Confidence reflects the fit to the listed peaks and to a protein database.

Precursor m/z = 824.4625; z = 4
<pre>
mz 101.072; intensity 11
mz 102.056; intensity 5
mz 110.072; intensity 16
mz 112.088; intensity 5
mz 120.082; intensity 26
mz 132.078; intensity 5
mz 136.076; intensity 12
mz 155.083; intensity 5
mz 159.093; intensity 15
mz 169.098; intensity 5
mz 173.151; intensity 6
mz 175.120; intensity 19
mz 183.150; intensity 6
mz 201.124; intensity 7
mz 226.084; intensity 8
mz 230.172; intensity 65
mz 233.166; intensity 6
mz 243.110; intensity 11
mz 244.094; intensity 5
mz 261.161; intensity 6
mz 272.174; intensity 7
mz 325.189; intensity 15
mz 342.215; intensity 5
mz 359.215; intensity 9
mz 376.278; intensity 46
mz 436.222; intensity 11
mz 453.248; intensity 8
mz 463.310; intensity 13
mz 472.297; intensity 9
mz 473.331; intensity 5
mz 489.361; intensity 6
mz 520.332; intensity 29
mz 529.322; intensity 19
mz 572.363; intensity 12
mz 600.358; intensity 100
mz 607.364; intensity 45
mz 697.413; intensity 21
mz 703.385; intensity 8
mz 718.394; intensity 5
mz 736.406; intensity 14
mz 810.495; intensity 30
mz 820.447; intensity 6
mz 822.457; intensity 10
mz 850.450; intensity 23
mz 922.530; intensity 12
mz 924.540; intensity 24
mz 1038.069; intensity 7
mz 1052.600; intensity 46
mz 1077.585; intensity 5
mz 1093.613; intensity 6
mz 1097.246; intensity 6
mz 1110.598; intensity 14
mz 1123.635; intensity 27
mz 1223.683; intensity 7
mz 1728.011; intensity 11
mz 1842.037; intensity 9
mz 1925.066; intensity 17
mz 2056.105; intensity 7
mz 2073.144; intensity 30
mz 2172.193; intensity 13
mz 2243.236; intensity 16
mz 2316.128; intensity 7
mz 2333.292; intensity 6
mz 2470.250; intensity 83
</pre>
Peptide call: [+229.1629]-ELGAPLNQAVTEDK[+229.1629]FLFLNESGSK[+229.1629]
How sure: confident
Modifications: a TMT 6/10/11-plex tag on the N-terminus, a TMT 6/10/11-plex tag on K14 and a TMT 6/10/11-plex tag on K24; Elemental formula: C140[13C]12H243N32[15N]3O45; Theoretical neutral mass: 3293.8116 Da; Precursor mass error: +2.8 ppm; Bonds covered: 20 of 23; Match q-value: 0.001; Species: Cupriavidus necator; Measured neutral mass: 3293.821 Da
Fragment annotation: 376.278 [y1 +K[+229.1629]], 463.310 [y2 +S], 520.332 [y3 +G], 607.364 [y4 +S], 736.406 [y5 +E], 850.450 [y6 +N], 1110.598 [y8 +FL], 1223.683 [y9 +L], 1728.011 [y11 +K[+229.1629]F], 2073.144 [y14 +TED], 2172.193 [y15 +V], 2243.236 [y16 +A], 359.215 [b1 +[+229.1629]-E], 472.297 [b2 +L], 529.322 [b3 +G], 600.358 [b4 +A], 697.413 [b5 +P], 810.495 [b6 +L], 924.540 [b7 +N], 1052.600 [b8 +Q], 1123.635 [b9 +A], 1925.066 [b14], 718.394 [y5-H2O], 2056.105 [y14-NH3], 572.363 [a4], 169.098 [int AP], 201.124 [int VT], 226.084 [int NE-H2O], 233.166 [int FL-CO], 243.110 [int NQ], 244.094 [int NE], 261.161 [int FL], 325.189 [int PLN], 453.248 [int PLNQ], 703.385 [int TEDK[+229.1629]], 101.072 [imm. Q], 102.056 [imm. E], 120.082 [imm. F], 230.172 [cleaved tag]

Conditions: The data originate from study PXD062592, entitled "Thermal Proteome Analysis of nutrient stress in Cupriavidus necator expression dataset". The biological source of the sample is Cupriavidus necator H16. Digestion enzyme: trypsin. Instrument = Q Exactive. Where isotope peaks gave a fragment's charge, it was converted to its singly charged m/z.